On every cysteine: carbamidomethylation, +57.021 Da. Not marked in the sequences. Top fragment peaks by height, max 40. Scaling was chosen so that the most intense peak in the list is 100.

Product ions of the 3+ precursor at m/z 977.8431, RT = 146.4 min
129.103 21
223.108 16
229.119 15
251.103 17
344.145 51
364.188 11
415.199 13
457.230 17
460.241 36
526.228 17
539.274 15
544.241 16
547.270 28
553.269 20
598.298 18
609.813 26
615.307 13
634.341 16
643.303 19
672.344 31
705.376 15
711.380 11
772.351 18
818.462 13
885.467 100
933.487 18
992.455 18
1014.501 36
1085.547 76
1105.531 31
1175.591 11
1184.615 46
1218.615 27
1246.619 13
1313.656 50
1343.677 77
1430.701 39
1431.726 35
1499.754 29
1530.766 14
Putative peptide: SYIEKPNCIILAVSPANQDLATSDAIK (prob. 0.99)
Calculated mass: 2930.5059 Da
Precursor mass error: +0.5 ppm
Bond coverage: 13 of 26
Order not shown by the fragments: S1-Y2, E4-C8, L11-V13, N17-Q18, T22-K27
What each peak is:
- y1-H2O, 129.103
- a2, 223.108
- b2, 251.103
- b3, 364.188
- int PANQD, 526.228
- b9^2, 553.269
- int PNCII, 598.298
- b10^2, 609.813
- y12-NH3^2, 615.307
- y6, 634.341
- y13^2, 672.344
- y7, 705.376
- int PNCIIL, 711.380
- y8, 818.462
- y9, 933.487
- b8, 992.455
- b9, 1105.531
- y11, 1175.591
- b10, 1218.615
- y12, 1246.619
- y13, 1343.677
- y14, 1430.701
Probably co-isolated: VEDLWEVAEPQLSPSEK, 2+, precursor 978.48. Ions: b2 229.119, b3 344.145, b4 457.230, y4 460.241, y5 547.270, b5 643.303, b6 772.351, y8 885.467, y10 1085.547, y11 1184.615, y12 1313.656

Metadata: Proteins were digested with trypsin. The mass spectrometer was Q Exactive.